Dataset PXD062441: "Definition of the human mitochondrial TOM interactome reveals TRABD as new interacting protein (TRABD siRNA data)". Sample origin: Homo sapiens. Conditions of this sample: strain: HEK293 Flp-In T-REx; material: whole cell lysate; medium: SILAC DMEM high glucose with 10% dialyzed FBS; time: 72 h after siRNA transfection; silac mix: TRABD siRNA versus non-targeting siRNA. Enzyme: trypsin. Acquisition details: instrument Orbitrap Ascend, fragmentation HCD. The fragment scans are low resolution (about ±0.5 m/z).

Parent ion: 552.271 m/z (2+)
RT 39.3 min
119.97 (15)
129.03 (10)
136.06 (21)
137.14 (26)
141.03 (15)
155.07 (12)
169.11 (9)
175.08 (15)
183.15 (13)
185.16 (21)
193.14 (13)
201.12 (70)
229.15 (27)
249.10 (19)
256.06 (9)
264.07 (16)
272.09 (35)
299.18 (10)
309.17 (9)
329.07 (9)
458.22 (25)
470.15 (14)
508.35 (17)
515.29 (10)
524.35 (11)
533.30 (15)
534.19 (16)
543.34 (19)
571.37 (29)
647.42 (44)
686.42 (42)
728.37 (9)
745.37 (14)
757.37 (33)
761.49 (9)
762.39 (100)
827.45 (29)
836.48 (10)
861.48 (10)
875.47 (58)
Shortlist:
* DLIDNSFNR[+10.0083] (0.99)
Chemical formula: C40[13C]6H72N10[15N]4O17 | Theoretical neutral mass: 1102.5283 Da | Matched intensity: 46% | Cleavages seen: 6 of 8 | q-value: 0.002 | Order not fixed by the main ion series: D1-L2, S6-F7
What each peak is:
119.97 (15) (F immonium)
129.03 (10) (unassigned)
136.06 (21) (unassigned)
137.14 (26) (unassigned)
141.03 (15) (unassigned)
155.07 (12) (unassigned)
169.11 (9) (unassigned)
175.08 (15) (unassigned)
183.15 (13) (unassigned)
185.16 (21) (y1)
193.14 (13) (unassigned)
201.12 (70) (a2)
229.15 (27) (b2)
249.10 (19) (unassigned)
256.06 (9) (unassigned)
264.07 (16) (unassigned)
272.09 (35) (unassigned)
299.18 (10) (y2)
309.17 (9) (unassigned)
329.07 (9) (unassigned)
458.22 (25) (unassigned)
470.15 (14) (unassigned)
508.35 (17) (unassigned)
515.29 (10) (y4-H2O)
524.35 (11) (unassigned)
533.30 (15) (y4)
534.19 (16) (unassigned)
543.34 (19) (unassigned)
571.37 (29) (b5)
647.42 (44) (y5)
686.42 (42) (unassigned)
728.37 (9) (unassigned)
745.37 (14) (y6-NH3)
757.37 (33) (unassigned)
761.49 (9) (unassigned)
762.39 (100) (y6)
827.45 (29) (unassigned)
836.48 (10) (unassigned)
861.48 (10) (unassigned)
875.47 (58) (y7)